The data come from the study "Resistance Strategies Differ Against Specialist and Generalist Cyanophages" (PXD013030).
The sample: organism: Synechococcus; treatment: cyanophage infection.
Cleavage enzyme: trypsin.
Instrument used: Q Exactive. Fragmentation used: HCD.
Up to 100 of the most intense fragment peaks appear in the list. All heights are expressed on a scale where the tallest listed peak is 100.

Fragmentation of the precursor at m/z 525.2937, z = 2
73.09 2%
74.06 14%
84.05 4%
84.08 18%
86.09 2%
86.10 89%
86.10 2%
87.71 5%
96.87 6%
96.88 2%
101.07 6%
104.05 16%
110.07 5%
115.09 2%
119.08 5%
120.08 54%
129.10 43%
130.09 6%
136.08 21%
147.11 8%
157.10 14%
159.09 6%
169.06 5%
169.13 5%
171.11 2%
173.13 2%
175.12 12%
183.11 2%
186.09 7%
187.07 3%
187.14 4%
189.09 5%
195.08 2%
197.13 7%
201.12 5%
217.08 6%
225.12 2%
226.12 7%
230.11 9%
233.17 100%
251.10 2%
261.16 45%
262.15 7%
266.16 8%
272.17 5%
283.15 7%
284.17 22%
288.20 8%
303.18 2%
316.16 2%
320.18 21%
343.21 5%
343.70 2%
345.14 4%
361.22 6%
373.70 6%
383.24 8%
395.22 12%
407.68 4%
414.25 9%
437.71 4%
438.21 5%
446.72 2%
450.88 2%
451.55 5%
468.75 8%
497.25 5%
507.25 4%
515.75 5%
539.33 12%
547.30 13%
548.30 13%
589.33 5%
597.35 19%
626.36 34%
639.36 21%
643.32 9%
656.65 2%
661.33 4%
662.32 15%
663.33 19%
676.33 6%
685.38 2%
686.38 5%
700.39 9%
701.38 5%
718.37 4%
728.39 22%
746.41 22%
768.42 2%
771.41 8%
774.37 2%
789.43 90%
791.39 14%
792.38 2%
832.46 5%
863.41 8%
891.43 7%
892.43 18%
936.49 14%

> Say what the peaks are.
147.11 (y_1 +K) | 284.17 (y_2 +H) | 383.24 (y_3 +V) | 539.33 (y_5 +GV) | 626.36 (y_6 +S) | 789.43 (y_7 +Y) | 395.22 (y_7²⁺) | 936.49 (y_8 +F) | 468.75 (y_8²⁺) | 261.16 (b_2 +LF) | 129.10 (y_1-H2O) | 130.09 (y_1-NH3) | 266.16 (y_2-H2O) | 771.41 (y_7-H2O) | 233.17 (a_2) | 157.10 (internal GV) | 251.10 (internal YS) | 84.08 (K-NH3 immonium) | 86.10 (L/I immonium) | 110.07 (H immonium) | 120.08 (F immonium) | 136.08 (Y immonium)

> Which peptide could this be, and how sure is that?
LFYSGVVHK, 0.99

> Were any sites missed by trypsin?
No missed sites.

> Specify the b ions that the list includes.
b2.

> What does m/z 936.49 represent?
m/z 936.49 is y_8: the last 8 residues (FYSGVVHK), charge 1+.